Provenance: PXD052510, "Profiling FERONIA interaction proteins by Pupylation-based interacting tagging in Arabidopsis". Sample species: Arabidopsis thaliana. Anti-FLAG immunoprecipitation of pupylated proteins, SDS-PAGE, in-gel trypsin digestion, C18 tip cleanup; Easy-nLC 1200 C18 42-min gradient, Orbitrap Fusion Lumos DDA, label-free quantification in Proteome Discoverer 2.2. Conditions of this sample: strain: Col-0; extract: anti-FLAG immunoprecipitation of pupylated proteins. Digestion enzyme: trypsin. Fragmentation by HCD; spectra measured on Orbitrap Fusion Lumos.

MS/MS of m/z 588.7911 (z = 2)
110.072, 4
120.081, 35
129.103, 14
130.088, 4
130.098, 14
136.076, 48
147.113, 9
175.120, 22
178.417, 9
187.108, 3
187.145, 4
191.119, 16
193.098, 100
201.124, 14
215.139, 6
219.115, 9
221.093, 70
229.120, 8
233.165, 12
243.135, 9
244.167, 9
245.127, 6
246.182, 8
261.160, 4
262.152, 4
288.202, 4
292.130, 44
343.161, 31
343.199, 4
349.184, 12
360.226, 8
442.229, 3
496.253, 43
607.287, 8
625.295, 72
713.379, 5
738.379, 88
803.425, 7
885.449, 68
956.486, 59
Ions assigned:
  175.120 y(1) +R
  262.152 y(2) +S
  349.184 y(3) +S
  496.253 y(4) +F
  625.295 y(5) +E
  738.379 y(6) +L
  885.449 y(7) +F
  956.486 y(8) +A
  221.093 b(2) +GY
  292.130 b(3) +A
  245.127 y(2)-17
  607.287 y(5)-18
  193.098 a(2)
  191.119 AF-28 internal
  215.139 LE-28 internal
  219.115 AF internal
  233.165 FL-28 internal
  243.135 LE internal
  261.160 FL internal
  120.081 imm F
  136.076 imm Y
Best match: GYAFLEFSSR (almost certain)
PTMs: none; Molecular formula: C55H77N13O16; Calculated monoisotopic mass: 1175.5611 Da; Intensity explained: 82%; Bonds covered: 8 of 9; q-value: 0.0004; Measured neutral mass: 1175.568 Da